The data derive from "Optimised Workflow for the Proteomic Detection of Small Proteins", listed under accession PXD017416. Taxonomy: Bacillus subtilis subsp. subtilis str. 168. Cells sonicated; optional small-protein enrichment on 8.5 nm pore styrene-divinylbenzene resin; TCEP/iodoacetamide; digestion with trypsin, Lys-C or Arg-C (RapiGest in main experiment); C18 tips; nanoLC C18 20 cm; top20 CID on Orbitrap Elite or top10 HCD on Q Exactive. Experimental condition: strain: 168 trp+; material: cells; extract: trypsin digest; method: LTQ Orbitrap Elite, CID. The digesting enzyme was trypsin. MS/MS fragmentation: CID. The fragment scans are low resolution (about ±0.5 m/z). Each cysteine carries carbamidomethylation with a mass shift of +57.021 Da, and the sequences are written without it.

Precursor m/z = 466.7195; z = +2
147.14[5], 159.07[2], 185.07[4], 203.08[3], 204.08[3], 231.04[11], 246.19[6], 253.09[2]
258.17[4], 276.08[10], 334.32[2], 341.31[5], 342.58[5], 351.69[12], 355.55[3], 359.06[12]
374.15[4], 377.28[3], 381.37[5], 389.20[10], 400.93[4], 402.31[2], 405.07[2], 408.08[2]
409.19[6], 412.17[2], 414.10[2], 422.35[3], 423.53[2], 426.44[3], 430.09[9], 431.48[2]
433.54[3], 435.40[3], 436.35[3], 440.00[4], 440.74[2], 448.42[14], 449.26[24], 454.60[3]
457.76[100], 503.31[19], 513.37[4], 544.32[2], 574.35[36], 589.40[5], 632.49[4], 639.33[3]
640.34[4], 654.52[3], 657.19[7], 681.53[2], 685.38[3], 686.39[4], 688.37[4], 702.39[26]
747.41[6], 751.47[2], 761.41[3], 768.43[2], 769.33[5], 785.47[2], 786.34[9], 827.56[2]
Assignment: DDQANIEK (near certain)
Molecular formula: C37H61N11O17 | Monoisotopic mass: 931.4247 Da | Error: -0.3 ppm | Share of listed intensity explained: 63% | Backbone bonds with an ion: 6 of 7 | Species: Bacillus subtilis | Stretches of unproven order: none
Annotated peaks: y1 (147.14), y2 (276.08), y3 (389.20), y4 (503.31), y5 (574.35), y6 (702.39), y6++ (351.69), b2 (231.04), b3 (359.06), b4 (430.09), b5 (544.32), b6 (657.19), b7 (786.34), y2-H2O (258.17), y6-NH3 (685.38), b4-H2O (412.17), b6-H2O (639.33), b6-NH3 (640.34), b7-NH3 (769.33), a2 (203.08), parent-H2O++ (457.76)